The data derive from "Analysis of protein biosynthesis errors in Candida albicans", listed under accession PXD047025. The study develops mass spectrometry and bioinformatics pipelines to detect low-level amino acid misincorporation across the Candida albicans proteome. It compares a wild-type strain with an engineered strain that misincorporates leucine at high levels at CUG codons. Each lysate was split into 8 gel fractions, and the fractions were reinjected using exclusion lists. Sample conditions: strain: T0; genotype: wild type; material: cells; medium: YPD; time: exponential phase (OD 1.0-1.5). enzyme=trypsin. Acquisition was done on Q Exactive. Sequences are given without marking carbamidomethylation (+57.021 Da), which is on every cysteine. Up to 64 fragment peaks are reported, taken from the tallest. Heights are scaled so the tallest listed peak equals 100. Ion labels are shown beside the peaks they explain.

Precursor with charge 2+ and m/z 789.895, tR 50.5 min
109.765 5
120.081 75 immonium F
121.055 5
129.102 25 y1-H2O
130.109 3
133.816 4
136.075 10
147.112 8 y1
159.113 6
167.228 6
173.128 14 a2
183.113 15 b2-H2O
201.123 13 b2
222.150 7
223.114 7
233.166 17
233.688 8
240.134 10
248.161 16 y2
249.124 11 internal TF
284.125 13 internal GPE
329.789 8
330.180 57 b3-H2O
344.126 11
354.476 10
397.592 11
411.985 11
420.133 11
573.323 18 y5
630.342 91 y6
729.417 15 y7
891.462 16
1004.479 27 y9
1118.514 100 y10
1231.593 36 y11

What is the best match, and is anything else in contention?
* VTFLNDCVGPEVTK, near certain

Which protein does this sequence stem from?
Phosphoglycerate kinase (PGK1, P46273), residues 92 to 105.

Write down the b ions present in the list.
b2.

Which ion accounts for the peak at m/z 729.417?
It is y7 at m/z 729.417: the last 7 residues (VGPEVTK), charge 1+.

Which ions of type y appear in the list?
y1, y2, y5, y6, y7, y9, y10 and y11.